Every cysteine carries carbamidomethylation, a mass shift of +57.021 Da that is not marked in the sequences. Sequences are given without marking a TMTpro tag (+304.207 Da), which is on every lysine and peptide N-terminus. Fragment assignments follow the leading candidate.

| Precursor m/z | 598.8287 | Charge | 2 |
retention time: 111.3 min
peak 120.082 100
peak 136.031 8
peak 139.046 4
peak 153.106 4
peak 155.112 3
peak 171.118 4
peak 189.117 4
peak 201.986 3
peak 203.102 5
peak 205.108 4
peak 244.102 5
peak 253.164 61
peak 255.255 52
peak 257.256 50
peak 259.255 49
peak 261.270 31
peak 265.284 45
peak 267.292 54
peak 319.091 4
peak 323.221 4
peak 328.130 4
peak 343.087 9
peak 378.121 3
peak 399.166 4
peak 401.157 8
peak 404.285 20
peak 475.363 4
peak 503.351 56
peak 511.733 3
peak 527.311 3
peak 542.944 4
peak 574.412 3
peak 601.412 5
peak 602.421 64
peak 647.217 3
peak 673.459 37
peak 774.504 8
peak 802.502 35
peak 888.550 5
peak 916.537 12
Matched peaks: Imm-F 120.08; b1 404.29; a2 475.36; b2 503.35; b3 602.42; b4 673.46; a5 774.50; b5 802.50; a6 888.55; b6 916.54
Leading candidate: VVVAENFD
Estimated confidence: high
Elemental formula: C48[13C]7H86N10[15N]2O17 | Calculated mass: 1195.6409 Da | Bond coverage: 6 of 7 | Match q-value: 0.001 | Neutral mass: 1195.643 Da | Specificity: one end was not made by the enzyme | Residues the ladder does not order: F7-D8

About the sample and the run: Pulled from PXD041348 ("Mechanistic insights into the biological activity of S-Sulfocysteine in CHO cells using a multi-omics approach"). The sample is from Cricetulus griseus. Recorded for this sample: run type: fraction series; strain: CHO-K1 GS; material: cells; extract: tryptic peptides, high pH reversed-phase fraction; fraction: fraction 1. Peptides were generated by digestion with trypsin. Spectra were acquired on timsTOF Pro.